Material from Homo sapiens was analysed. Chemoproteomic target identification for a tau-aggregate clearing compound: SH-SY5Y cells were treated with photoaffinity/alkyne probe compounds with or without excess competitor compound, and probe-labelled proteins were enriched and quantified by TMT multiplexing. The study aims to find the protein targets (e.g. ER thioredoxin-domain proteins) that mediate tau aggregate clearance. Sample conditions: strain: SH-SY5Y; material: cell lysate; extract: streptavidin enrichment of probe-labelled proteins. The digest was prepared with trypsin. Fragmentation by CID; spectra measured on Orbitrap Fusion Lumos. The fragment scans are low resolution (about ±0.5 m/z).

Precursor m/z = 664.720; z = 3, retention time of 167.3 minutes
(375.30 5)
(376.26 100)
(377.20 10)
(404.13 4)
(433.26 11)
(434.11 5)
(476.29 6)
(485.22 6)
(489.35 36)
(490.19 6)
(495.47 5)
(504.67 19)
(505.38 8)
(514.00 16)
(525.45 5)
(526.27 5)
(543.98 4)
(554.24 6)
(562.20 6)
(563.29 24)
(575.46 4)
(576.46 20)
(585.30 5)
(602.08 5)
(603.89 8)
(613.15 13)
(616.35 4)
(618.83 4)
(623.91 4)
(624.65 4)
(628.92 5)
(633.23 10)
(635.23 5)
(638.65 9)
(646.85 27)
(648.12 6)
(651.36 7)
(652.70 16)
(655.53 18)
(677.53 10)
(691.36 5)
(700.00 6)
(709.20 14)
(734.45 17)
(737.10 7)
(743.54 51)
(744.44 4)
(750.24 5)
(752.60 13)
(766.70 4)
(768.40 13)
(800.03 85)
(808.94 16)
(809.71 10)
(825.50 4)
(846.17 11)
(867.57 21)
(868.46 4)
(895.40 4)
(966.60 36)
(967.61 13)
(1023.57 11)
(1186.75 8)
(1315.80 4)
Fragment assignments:
  376.26 y1 +K(tmt)
  489.35 y2 +L
  576.46 y3 +S
  677.53 y4 +T
  514.00 y7 2+ +GYE
  563.29 y8 2+ +V
  613.15 y9 2+ +V
  768.40 b7
  867.57 b8 +V
  966.60 b9 +V
  1023.57 b10 +G
  1186.75 b11 +Y
  1315.80 b12 +E
  709.20 b13 2+ +T
  752.60 b14 2+ +S
  808.94 b15 2+ +L
  603.89 y9-H2O 2+
  846.17 y13-H2O 2+
  700.00 b13-H2O 2+
  743.54 b14-H2O 2+
  800.03 b15-H2O 2+
  377.20 y1 iso1
  490.19 y2 iso1
  868.46 b8 iso1
  967.61 b9 iso1
Peptide: VAIIEELVVGYETSLK(tmt)
Reliability: secure, 99%
Theoretical neutral mass: 1991.1393 Da; Matched intensity: 66%; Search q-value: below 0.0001; Protein's organism: Homo sapiens; Residues whose order the peaks leave open: V1-L7